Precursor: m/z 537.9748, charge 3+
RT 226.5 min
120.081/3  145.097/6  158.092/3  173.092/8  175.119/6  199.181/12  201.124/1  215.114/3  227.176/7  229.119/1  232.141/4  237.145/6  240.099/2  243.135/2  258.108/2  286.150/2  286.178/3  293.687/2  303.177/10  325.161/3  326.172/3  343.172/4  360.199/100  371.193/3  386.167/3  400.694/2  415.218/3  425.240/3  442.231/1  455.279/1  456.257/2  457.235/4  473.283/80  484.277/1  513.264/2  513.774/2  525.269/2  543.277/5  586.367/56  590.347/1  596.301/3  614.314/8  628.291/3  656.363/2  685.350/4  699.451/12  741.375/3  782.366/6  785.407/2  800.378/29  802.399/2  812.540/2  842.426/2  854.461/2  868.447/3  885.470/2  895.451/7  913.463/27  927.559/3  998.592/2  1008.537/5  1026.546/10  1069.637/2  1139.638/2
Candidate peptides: {"TALEQAADLLLIGAGR": "confident"}
Precursor mass error: +2.1 ppm
Matched intensity: 92%
Bonds covered: 14 of 15
Observed mass: 1610.903 Da
Peaks accounted for: y4 (360.199); y5 (473.283); y6 (586.367); b8 (800.378); b9 (913.463); y7 (699.451); LL-CO internal (199.181); b10 (1026.546); y3 (303.177); b6 (614.314); b2 (173.092); b9-H2O (895.451); LL internal (227.176); y5 2+ (237.145); y1 (175.119); b8-H2O (782.366); a2 (145.097); b5 (543.277); b10-H2O (1008.537); y4-NH3 (343.172); y2 (232.141); b7 (685.350); QAAD internal (386.167); y2-NH3 (215.114); b6-H2O (596.301); y1-NH3 (158.092); LEQ internal (371.193); b3 (286.178); b4 (415.218); y9 (927.559); EQ internal (258.108); a9 (885.470); y6 2+ (293.687); LE internal (243.135); b11 (1139.638); y10 (998.592); y5-NH3 (456.257); b5-H2O (525.269); y8 (812.540); y11 (1069.637); y3-NH3 (286.150); EQ-H2O internal (240.099); y12-H2O 2+ (590.347); DL-CO internal (201.124); DL internal (229.119); ALEQ internal (442.231); y9-H2O 2+ (455.279)

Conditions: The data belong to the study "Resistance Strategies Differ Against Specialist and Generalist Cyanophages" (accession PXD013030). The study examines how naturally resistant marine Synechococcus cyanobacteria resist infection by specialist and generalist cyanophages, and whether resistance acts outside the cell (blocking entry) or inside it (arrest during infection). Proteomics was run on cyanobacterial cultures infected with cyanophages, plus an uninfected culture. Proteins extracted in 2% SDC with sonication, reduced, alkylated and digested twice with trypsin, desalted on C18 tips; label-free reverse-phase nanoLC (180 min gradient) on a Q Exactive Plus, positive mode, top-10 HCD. Experimental condition: organism: Synechococcus; treatment: cyanophage infection. The proteins underwent trypsin digestion. Fragmentation type: HCD.